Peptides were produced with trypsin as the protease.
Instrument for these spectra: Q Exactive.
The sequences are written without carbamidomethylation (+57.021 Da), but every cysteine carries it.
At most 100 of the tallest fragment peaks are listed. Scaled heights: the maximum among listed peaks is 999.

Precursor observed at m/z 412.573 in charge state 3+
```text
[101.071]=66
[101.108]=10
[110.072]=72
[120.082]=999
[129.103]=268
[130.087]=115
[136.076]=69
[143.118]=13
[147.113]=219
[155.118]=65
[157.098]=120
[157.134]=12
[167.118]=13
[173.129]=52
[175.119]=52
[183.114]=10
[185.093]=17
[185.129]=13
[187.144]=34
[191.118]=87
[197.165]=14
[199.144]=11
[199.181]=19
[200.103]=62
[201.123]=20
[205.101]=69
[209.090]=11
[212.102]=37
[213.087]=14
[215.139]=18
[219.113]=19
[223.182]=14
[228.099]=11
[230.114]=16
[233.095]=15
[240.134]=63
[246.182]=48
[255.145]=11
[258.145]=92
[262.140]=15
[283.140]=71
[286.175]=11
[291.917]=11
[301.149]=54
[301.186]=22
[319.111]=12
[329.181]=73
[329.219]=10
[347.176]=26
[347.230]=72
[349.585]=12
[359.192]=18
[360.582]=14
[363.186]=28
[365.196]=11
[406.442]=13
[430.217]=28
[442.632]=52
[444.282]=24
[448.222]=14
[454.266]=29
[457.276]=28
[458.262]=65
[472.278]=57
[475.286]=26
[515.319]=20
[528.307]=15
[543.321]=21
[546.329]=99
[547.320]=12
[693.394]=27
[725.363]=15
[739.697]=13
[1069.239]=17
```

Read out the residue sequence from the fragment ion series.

Charge 3+ and m/z 412.573 put the neutral mass of the precursor at 1234.697 Da.

Stepping through the y ions from the C-terminus, beginning from water plus a proton (19.018):
y1 147.113: +128.095 = K
y2 246.182: +99.069 = V
y3 347.230: +101.048 = T
y4 475.286: +128.056 = Q
y5 546.329: +71.043 = A
y6 693.394: +147.065 = F
What is left from the last y ion to MH+: 542.31 = unidentified residues

b ions, from the N-terminus, starting at a proton (1.007):
b2 258.145: +257.138 = a gap that fits E + K, or R + T (order open)
b3 359.192: +101.047 = T
b4 472.278: +113.086 = L/I
b5 543.321: +71.043 = A

These steps get as far as {257.138}TLAFAQTVK, leaving the gaps open. Each L may be isoleucine.

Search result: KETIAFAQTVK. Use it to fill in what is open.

257.138 Da is KE, whose residues add up to 257.138.
The peptide's calculated mass is 1234.692 Da.

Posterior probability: 99%
Fragment matches: {"101.071": "imm(Q)", "101.108": "a(1)", "120.082": "imm(F)", "129.103": "y(1)-H2O", "130.087": "y(1)-NH3", "147.113": "y(1)", "157.134": "internal IA-CO", "173.129": "internal TV-CO", "183.114": "internal TV-H2O", "185.129": "internal IA", "187.144": "internal TI-CO", "191.118": "internal AF-CO", "200.103": "internal AQ", "201.123": "internal TV", "212.102": "internal QT-H2O", "215.139": "internal TI", "219.113": "internal AF", "230.114": "internal QT", "240.134": "b(2)-H2O", "246.182": "y(2)", "258.145": "b(2)", "283.140": "internal AQT-H2O", "286.175": "internal TIA", "301.149": "internal AQT", "329.181": "internal QTV", "329.219": "y(3)-H2O", "347.230": "y(3)", "359.192": "b(3)", "444.282": "a(4)", "448.222": "internal FAQT", "454.266": "b(4)-H2O", "457.276": "y(4)-H2O", "458.262": "y(4)-NH3", "472.278": "b(4)", "475.286": "y(4)", "515.319": "a(5)", "543.321": "b(5)", "546.329": "y(5)", "693.394": "y(6)"}